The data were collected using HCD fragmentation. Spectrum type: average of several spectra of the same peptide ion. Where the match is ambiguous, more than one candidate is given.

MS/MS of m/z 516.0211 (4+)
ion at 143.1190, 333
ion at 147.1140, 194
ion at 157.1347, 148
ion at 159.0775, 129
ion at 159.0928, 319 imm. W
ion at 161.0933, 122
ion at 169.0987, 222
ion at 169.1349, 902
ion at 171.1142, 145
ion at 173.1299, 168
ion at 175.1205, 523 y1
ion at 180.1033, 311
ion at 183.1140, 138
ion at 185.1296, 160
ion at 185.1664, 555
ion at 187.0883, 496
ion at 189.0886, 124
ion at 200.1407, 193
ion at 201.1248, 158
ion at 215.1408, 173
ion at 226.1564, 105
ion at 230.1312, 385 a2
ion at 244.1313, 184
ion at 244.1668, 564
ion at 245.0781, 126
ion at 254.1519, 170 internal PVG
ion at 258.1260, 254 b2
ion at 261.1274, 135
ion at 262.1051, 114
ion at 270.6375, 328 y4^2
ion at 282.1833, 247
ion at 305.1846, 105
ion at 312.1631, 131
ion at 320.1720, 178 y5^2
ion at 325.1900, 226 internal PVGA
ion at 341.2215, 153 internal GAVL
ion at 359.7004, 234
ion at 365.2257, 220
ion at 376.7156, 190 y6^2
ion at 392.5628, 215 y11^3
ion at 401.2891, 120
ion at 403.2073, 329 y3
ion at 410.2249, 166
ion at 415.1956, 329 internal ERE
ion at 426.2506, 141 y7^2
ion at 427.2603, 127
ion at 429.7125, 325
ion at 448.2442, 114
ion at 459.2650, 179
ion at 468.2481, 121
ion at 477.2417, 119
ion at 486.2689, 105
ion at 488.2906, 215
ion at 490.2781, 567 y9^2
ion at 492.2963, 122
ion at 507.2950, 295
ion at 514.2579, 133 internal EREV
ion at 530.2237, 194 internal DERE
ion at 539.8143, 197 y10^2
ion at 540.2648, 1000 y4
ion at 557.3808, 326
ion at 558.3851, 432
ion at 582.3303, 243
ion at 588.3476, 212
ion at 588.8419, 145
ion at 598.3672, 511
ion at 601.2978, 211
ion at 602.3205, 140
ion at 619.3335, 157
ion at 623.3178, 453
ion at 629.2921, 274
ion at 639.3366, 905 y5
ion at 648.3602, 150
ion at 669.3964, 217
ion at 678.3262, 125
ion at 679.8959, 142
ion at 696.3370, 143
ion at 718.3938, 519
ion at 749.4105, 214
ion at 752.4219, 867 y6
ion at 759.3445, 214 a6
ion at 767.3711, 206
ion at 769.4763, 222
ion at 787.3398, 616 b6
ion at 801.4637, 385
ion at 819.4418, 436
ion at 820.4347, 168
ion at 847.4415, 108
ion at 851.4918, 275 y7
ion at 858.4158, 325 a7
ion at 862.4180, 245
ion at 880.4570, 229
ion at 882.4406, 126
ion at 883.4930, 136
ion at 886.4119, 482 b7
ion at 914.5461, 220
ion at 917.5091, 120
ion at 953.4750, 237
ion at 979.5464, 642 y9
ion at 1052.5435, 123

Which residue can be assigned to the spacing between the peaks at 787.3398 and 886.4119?
Between the peaks lies a gap of 99.0721, matching valine (V), for which the residue mass is 99.0684.

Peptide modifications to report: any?
No, none.

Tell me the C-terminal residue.
The residue is arginine (R).

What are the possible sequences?
AWDEREVPVGAVLVHNNR
Match probability: 99%

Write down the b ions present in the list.
b2, b6 and b7.

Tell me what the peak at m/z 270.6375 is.
The identity of the m/z 270.6375 peak is y4^2: the last 4 residues (HNNR), charge 2+.

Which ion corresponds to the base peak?
The signal at m/z 540.2648 corresponds to y4, namely the last 4 residues (HNNR), charge 1+.

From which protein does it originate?
tRNA-specific adenosine deaminase (tadA, P68398), residues 22 to 39.